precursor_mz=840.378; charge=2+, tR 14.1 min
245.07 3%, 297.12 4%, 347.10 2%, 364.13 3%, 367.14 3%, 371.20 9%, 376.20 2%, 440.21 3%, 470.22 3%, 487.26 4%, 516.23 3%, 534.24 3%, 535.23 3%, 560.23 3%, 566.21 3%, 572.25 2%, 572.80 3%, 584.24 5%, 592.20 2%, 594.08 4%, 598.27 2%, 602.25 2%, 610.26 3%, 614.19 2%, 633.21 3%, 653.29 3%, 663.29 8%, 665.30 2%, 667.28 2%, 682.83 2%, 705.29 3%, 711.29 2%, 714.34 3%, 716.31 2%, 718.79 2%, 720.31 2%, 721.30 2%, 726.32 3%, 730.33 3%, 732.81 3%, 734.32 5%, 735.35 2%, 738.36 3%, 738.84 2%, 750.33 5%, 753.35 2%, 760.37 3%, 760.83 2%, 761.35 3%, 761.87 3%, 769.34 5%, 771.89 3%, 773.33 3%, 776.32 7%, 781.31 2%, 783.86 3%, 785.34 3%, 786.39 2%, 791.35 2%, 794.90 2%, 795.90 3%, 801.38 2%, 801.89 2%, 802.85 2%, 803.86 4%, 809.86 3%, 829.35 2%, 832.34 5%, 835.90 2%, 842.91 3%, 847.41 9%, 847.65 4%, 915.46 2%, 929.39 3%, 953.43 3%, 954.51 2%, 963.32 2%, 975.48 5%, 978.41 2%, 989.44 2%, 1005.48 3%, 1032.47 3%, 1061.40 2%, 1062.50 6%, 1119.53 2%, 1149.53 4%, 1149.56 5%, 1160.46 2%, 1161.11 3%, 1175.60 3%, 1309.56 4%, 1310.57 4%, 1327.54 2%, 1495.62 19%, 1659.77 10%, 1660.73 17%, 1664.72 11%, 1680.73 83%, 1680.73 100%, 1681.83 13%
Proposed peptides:
1. IAE[Carbamidomethyl]C[Carbamidomethyl]SSQLAEEEEK (low)
2. [Carbamidomethyl]-IAEC[Carbamidomethyl]SSQLAEEEEK (very low)
Measured neutral mass: 1678.741 Da
Fragment ions (first sequence):
y12	1495.62
b3	371.20
y7	847.41
y5	663.29
y9	1062.50
y8	975.48
y6	734.32
y10	1149.53
y11 iso1	1310.57
y11	1309.56
b8-NH3	929.39
b6	705.29
y4-H2O	516.23
y4	534.24
y6-H2O	716.31

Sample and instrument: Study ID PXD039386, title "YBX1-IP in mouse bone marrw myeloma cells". organism=Mus musculus. Recorded for this sample: material: bone marrow myeloma cells; treatment: immunoprecipitation with anti-YBX1 antibody; extract: YBX1 immunoprecipitate, in-gel trypsin digest. Proteolytic enzyme: trypsin. These are CID spectra acquired on Q Exactive HF.